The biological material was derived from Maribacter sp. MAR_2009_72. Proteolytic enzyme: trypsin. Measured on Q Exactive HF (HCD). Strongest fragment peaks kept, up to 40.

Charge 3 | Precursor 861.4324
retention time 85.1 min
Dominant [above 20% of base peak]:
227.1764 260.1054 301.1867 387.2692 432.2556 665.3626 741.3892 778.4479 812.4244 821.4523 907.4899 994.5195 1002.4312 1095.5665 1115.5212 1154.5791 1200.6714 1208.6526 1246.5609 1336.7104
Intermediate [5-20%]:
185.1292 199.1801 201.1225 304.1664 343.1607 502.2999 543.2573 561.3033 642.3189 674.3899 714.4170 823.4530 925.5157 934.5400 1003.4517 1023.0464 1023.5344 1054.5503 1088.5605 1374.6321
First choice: MVHN(+0.98)GIEYGLMQLTSEIYDVLR
Estimated probability: 85%
Modifications: deamidation on N4 | Molecular formula: C114H180N28O36S2 | Calculated mass: 2581.2556 Da | Precursor mass error: +7.6 ppm | Share of listed intensity explained: 49% | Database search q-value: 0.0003 | Measured neutral mass: 2581.275 Da
Fragment ions:
y9	1095.5665
y8	994.5195
b10	1115.5212
y10	1208.6526
b9	1002.4312
y5	665.3626
y6	778.4479
y7	907.4899
int. MQ	260.1054
b11	1246.5609
y3	387.2692
y11	1336.7104
b12	1374.6321
y4	502.2999